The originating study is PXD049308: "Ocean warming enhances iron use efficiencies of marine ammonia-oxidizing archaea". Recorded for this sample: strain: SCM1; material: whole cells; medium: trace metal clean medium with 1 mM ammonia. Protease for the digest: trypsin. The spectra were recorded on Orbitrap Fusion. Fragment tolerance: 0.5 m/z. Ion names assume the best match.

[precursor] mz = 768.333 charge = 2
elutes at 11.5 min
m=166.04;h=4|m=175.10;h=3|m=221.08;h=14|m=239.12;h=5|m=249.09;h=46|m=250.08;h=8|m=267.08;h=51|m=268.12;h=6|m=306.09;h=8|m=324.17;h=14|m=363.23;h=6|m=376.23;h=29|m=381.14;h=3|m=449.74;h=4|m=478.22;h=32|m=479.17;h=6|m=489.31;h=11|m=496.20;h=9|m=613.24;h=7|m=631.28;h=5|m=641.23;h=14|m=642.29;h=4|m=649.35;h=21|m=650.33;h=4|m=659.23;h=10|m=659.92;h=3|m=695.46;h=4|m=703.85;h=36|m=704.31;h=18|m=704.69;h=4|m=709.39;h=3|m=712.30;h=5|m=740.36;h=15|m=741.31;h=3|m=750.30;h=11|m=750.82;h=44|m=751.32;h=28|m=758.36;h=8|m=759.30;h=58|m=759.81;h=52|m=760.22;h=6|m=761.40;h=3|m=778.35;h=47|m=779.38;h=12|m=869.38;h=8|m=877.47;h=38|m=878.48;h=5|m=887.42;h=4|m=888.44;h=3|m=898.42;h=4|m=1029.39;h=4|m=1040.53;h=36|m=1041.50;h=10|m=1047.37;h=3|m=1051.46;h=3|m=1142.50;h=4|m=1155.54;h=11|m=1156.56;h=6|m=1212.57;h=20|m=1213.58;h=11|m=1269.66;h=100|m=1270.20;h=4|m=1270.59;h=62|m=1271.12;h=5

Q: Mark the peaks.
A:
y1 +R: 175.10
y4 +GSG: 376.23
y5 +I: 489.31
y6 +C[Carbamidomethyl]: 649.35
y7 +E: 778.35
y8 +V: 877.47
y9 +Y: 1040.53
y10 +D: 1155.54
y11 +G: 1212.57
y12 +G: 1269.66
y13^2+ +H: 703.85
b2 +EH: 267.08
b3 +G: 324.17
b4 +G: 381.14
b5 +D: 496.20
b6 +Y: 659.23
b7 +V: 758.36
b8 +E: 887.42
b9 +C[Carbamidomethyl]: 1047.37
b2-18: 249.09
b3-18: 306.09
b4-18: 363.23
b5-18: 478.22
b6-18: 641.23
b7-18: 740.36
b8-18: 869.38
b9-18: 1029.39
b10-18: 1142.50
a2: 239.12
precursor-18^2+: 759.30
y6 M+1: 650.33
b7-18 M+1: 741.31
y7 M+1: 779.38
y8 M+1: 878.48
y9 M+1: 1041.50
y10 M+1: 1156.56
y11 M+1: 1213.58

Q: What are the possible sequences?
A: EHGGDYVEC[Carbamidomethyl]IGSGR (near certain)

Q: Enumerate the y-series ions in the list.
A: y1, y4, y5, y6, y7, y8, y9, y10, y11, y12 and y13.

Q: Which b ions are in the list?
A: b2, b3, b4, b5, b6, b7, b8 and b9.